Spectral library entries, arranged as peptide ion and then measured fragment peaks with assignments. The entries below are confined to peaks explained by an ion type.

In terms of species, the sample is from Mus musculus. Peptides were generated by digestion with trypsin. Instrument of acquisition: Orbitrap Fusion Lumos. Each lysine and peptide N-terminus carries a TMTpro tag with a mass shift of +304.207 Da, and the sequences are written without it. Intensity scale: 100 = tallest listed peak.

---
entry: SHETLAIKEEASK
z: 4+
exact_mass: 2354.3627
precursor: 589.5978
peaks:
  110.071: 8  # immonium H
  305.214: 21  # tag ion
  392.246: 18  # b1
  451.319: 25  # y1
  501.309: 27  # a2
  529.304: 62  # b2
  538.351: 33  # y2
  546.393: 4  # internal IK
  562.351: 12  # internal KE
  609.388: 33  # y3
  617.429: 10  # internal AIK
  630.352: 10  # a3
  658.347: 56  # b3
  675.433: 4  # internal IKE
  691.393: 6  # internal KEE
  720.418: 4  # y4-H2O
  731.400: 5  # a4
  738.431: 16  # y4
  741.384: 67  # b4-H2O
  746.471: 5  # internal AIKE
  759.394: 100  # b4
  844.484: 11  # a5
  854.467: 26  # b5-H2O
  867.472: 17  # y5
  872.478: 36  # b5
  925.505: 6  # b6-H2O
  943.515: 42  # b6
  1299.774: 32  # y6
  1412.857: 19  # y7
  1483.896: 24  # y8
  1488.901: 5  # b8
  1596.980: 7  # y9
  1698.025: 5  # y10
Estimated probability: 0.99

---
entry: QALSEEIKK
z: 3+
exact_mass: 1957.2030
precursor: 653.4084
peaks:
  305.213: 56  # tag ion
  405.278: 14  # a1
  433.272: 78  # b1
  451.319: 100  # y1
  504.309: 55  # b2
  589.398: 10  # a3
  617.393: 53  # b3
  704.425: 25  # b4
  833.467: 31  # b5
  883.620: 54  # y2
  962.511: 71  # b6
  996.705: 44  # y3
  1075.597: 33  # b7
  1125.747: 35  # y4
  1254.790: 24  # y5
  1341.820: 67  # y6
  1454.905: 38  # y7
  1507.897: 52  # b8
  1525.937: 73  # y8
Estimated probability: 0.99

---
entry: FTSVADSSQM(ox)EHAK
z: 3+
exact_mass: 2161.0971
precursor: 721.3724
peaks:
  110.071: 43  # immonium H
  305.214: 21  # tag ion
  424.288: 9  # a1
  451.320: 79  # y1
  452.283: 22  # b1
  522.357: 100  # y2
  553.330: 15  # b2
  622.351: 13  # b3-H2O
  640.362: 41  # b3
  659.416: 88  # y3
  700.040: 29  # parent-CH4SO(3+)
  715.704: 7  # parent-NH3(3+)
  739.432: 34  # b4
  770.447: 7  # y4-H2O
  788.459: 20  # y4
  810.469: 23  # b5
  871.495: 28  # y5-CH4SO
  925.495: 44  # b6
  1012.524: 15  # b7
  1081.546: 10  # b8-H2O
  1099.558: 19  # b8
  1173.612: 11  # y8-CH4SO
  1209.606: 9  # b9-H2O
  1227.624: 8  # b9
  1237.619: 8  # y8
  1439.701: 11  # b11-CH4SO
  1646.836: 7  # y13-CH4SO
Estimated probability: 0.99